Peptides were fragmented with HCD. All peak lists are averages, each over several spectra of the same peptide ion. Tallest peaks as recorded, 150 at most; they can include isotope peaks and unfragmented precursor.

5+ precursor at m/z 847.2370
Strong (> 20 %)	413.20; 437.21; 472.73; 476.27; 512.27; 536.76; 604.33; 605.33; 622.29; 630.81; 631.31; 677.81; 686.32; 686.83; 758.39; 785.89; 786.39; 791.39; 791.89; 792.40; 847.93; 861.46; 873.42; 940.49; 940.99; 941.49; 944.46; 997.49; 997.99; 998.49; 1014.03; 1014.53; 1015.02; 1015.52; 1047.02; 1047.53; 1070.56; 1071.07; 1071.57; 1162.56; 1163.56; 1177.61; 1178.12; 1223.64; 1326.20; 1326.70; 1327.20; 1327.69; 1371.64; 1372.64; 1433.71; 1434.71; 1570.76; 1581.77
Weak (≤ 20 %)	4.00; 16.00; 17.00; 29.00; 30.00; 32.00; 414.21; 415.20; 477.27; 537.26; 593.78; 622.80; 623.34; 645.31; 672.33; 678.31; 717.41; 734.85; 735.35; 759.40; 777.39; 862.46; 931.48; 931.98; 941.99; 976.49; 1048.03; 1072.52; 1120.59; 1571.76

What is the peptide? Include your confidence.
HEHQLIDAQNGQPLPTVDVIFPIVHGTLGEDGSLQGMLR
Confidence in the match: 99%

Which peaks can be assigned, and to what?
476.27 y4
604.33 y5
717.41 y6
861.46 y8
976.49 y9
1162.56 y11
1433.71 y14
1570.76 y15
785.89 y15²⁺
940.49 y18²⁺
1014.03 y19²⁺
1070.56 y20²⁺
1177.61 y22²⁺
1326.20 y25²⁺
1120.59 y32³⁺
645.31 b5
758.39 b6
873.42 b7
437.21 b7²⁺
944.46 b8
472.73 b8²⁺
1072.52 b9
536.76 b9²⁺
593.78 b10²⁺
622.29 b11²⁺
1371.64 b12
686.32 b12²⁺
734.85 b13²⁺
1581.77 b14
791.39 b14²⁺
997.49 b18²⁺
1047.02 b19²⁺
677.81 b12-NH3²⁺
413.20 internal-PTVD
512.27 internal-PTVDV
623.34 internal-PLPTVD
414.21 internal-PTVD M+1
477.27 y4 M+1
537.26 b9²⁺ M+1
605.33 y5 M+1
622.80 b11²⁺ M+1
678.31 b12-NH3²⁺ M+1
686.83 b12²⁺ M+1
735.35 b13²⁺ M+1
759.40 b6 M+1
786.39 y15²⁺ M+1
791.89 b14²⁺ M+1
792.40 b14²⁺ M+2
862.46 y8 M+1
940.99 y18²⁺ M+1
941.49 y18²⁺ M+2
941.99 y18²⁺ M+3
997.99 b18²⁺ M+1
998.49 b18²⁺ M+2
1014.53 y19²⁺ M+1
1015.02 y19²⁺ M+2
1015.52 y19²⁺ M+3
1047.53 b19²⁺ M+1
1048.03 b19²⁺ M+2
1071.07 y20²⁺ M+1
1071.57 y20²⁺ M+2
1163.56 y11 M+1
1178.12 y22²⁺ M+1
1326.70 y25²⁺ M+1
1327.20 y25²⁺ M+2
1327.69 y25²⁺ M+3
1372.64 b12 M+1
1434.71 y14 M+1
1571.76 y15 M+1

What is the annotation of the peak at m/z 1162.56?
The identity of the m/z 1162.56 peak is y11: the last 11 residues (GEDGSLQGMLR), charge 1+.

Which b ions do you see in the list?
b5, b6, b7, b8, b9, b10, b11, b12, b13, b14, b18 and b19.

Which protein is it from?
D-alanine--D-alanine ligase A (ddlA, P0A6J8), residues 83 to 121.